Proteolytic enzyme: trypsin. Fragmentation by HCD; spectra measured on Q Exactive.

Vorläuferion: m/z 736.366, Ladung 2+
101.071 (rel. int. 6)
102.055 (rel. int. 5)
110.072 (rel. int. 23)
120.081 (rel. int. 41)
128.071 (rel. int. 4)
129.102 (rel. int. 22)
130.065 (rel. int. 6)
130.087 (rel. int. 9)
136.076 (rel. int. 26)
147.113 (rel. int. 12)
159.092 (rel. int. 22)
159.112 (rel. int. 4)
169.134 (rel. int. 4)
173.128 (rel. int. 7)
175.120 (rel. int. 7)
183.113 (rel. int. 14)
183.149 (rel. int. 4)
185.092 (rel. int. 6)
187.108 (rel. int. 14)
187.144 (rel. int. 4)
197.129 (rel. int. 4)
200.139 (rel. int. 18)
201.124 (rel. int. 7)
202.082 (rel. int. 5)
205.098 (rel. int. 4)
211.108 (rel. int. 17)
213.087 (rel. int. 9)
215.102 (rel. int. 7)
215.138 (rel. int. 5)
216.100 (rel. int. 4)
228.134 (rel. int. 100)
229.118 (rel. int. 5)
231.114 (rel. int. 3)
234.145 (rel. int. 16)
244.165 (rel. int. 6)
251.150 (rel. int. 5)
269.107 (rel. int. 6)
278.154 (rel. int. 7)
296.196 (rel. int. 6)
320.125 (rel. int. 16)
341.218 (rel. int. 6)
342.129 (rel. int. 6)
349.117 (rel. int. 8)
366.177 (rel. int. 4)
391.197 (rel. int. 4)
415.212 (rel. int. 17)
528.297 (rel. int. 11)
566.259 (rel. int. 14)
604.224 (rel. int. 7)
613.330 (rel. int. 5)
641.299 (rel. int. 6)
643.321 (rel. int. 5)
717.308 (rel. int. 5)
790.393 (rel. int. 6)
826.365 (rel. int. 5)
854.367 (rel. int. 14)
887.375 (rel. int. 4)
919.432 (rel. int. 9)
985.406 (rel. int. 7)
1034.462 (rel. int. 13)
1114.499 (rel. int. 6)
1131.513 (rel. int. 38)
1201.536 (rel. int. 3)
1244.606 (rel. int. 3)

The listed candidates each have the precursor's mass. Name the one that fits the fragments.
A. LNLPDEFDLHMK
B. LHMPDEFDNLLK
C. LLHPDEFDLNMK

Answer: A
The counts of b and y ions that match are 13 for A, 3 for B and 2 for C.

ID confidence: 99%
Marked peaks: b2 228.13; imm(F) 120.08; y9 1131.51; imm(H) 110.07; y1-H2O 129.10; a2 200.14; b2-NH3 211.11; y3 415.21; y9(2+) 566.26; y8 1034.46; y1 147.11; y4 528.30; y1-NH3 130.09; y7 919.43; int(PD) 213.09; int(DL-CO) 201.12; y2 278.15; int(PDEFD) 604.22; y6 790.39; int(PDE) 342.13; b3 341.22; int(HM) 269.11; int(PD-CO) 185.09; y5 643.32; imm(E) 102.06; int(PDEFDL) 717.31; int(LH) 251.15; int(DL) 229.12; int(DLH) 366.18; y10 1244.61